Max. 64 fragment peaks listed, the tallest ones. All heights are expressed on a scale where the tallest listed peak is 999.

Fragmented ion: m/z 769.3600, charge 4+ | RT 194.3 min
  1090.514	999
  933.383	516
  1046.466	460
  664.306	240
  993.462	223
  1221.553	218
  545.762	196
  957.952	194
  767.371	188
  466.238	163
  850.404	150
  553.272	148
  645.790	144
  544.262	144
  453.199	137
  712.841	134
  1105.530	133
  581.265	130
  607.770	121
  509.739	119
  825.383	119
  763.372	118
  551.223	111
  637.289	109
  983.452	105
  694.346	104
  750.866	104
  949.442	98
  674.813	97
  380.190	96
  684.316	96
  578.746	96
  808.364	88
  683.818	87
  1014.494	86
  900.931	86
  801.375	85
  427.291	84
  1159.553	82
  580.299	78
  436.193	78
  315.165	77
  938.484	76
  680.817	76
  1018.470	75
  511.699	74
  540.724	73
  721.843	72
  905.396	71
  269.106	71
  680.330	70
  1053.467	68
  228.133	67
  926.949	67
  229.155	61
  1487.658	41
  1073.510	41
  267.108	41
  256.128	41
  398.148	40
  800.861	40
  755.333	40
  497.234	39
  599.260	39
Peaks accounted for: 228.13: int(LN), 267.11: int(EH), 269.11: int(HM), 315.17: int(LNS), 380.19: int(IEH), 398.15: int(EHM), 466.24: y3, 497.23: y8 2+, 545.76: y9 2+, 581.27: y4, 680.33: y5, 680.82: b12 2+, 767.37: y6, 900.93: y15 2+, 926.95: b16 2+, 933.38: b8, 949.44: y16-NH3 2+, 957.95: y16 2+, 993.46: y8, 1014.49: y17 2+, 1018.47: a9, 1046.47: b9, 1090.51: y9, 1159.55: b10, 1221.55: y10, 1487.66: y12
Match: ANDHQGFYLLNSIIEHMPPESVDQYR isolated at M+1
Chance of being right: 90%
Molecular formula: C136H201N37O43S
Source protein: Exportin-2 (CSE1L, P55060)
Protein positions: 742-767
Protein's organism: Homo sapiens

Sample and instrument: The sample was taken from Homo sapiens. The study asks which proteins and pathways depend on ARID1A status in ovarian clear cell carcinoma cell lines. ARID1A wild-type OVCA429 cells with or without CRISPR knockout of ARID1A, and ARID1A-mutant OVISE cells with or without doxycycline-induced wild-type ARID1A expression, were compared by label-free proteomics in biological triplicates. Experimental condition: material: cultured cells; medium: RPMI 1640 with 10% fetal calf serum. The proteins underwent trypsin digestion. MS2 fragmentation method: HCD.